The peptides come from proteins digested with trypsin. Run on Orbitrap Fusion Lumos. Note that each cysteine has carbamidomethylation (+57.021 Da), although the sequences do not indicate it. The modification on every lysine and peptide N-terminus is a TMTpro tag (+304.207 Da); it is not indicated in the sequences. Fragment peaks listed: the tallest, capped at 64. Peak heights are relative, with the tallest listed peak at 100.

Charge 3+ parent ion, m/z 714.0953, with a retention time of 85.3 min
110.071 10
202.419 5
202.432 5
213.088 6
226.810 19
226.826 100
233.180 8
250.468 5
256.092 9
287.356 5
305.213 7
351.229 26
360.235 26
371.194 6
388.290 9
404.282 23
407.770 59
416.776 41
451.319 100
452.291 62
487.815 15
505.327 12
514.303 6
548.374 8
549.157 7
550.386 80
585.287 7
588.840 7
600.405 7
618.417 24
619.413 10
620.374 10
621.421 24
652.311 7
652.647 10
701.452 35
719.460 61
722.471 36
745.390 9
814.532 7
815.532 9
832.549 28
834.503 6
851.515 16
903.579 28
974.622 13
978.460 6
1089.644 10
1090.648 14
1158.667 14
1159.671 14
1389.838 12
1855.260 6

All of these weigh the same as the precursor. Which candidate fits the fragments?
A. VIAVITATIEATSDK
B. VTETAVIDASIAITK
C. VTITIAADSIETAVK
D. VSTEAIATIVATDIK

C fits best. Tally of matched b and y ions: 2 for A, 3 for B, 13 for C and 3 for D.

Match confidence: 0.99
Labelled peaks:
tag ion	305.213
int. IAAD	371.194
b1	404.282
y1	451.319
b2	505.327
y2	550.386
b3-18	600.405
b3	618.417
y3	621.421
b4-18	701.452
b4	719.460
y4	722.471
b5-18	814.532
b5	832.549
y5	851.515
b6	903.579
b7	974.622
b8	1089.644
b9-18	1158.667
b9-18 iso1	1159.671